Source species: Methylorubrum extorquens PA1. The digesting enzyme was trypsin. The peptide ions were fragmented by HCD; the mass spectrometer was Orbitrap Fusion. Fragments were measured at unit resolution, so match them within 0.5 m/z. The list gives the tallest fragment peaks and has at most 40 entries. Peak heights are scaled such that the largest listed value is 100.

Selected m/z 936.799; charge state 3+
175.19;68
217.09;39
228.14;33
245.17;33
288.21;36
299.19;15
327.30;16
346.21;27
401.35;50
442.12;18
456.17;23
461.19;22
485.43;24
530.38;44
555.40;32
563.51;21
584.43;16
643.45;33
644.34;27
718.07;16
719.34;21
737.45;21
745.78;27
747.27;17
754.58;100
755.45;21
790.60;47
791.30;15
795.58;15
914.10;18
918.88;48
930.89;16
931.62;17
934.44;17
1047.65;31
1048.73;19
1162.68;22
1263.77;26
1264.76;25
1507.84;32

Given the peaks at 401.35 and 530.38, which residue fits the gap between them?
They sit 129.03 apart, and that matches glutamate (E) (residue mass 129.04).

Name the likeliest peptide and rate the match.
GGIVEVQGTAEMEPFTDEQFLELLR
Certainty: 0.99

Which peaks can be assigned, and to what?
175.19,y1
228.14,b3
288.21,y2
327.30,b4
401.35,y3
456.17,b5
530.38,y4
555.40,b6
643.45,y5
754.58,y12 2+
790.60,y6
930.89,precursor-H2O 3+
1047.65,y8
1048.73,y8 13C
1162.68,y9
1263.77,y10
1264.76,y10 13C
1507.84,y12

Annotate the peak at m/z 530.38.
m/z 530.38 is assigned as y4, that is, the last 4 residues (ELLR), charge 1+.

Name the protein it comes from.
Ribonuclease PH (rph, A9VZR7), residues 195 to 219.

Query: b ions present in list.
b3, b4, b5 and b6.

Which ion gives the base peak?
The m/z 754.58 peak is y12 2+, meaning the last 12 residues (PFTDEQFLELLR), charge 2+.